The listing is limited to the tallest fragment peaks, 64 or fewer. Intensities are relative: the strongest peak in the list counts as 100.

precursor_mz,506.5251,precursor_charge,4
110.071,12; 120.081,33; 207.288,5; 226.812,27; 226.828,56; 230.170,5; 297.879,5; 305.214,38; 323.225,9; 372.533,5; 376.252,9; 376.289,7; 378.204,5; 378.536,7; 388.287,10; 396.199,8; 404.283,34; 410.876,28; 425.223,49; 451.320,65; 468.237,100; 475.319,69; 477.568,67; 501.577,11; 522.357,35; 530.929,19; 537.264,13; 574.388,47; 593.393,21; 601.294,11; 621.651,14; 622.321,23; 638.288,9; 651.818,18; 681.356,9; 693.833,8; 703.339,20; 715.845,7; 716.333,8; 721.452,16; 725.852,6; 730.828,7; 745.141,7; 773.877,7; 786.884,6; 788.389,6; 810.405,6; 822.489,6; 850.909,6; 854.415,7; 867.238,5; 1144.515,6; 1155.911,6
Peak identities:
imm F	120.081
cleaved tag	305.214
a1	376.289
b1	404.283
y1	451.320
b2	475.319
y2	522.357
y8++	537.264
b3	574.388
y3	593.393
y9++	601.294
y10++	651.818
b4	721.452
y13++	810.405
Match: (+304.21)-VAVFTQGANAEAAK(+304.21), carrying a calcium ion in place of two protons (+37.947 Da) at an undetermined site, fairly confident

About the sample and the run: Peptides were generated by digestion with trypsin. The experiment used Orbitrap Fusion Lumos as its mass spectrometer.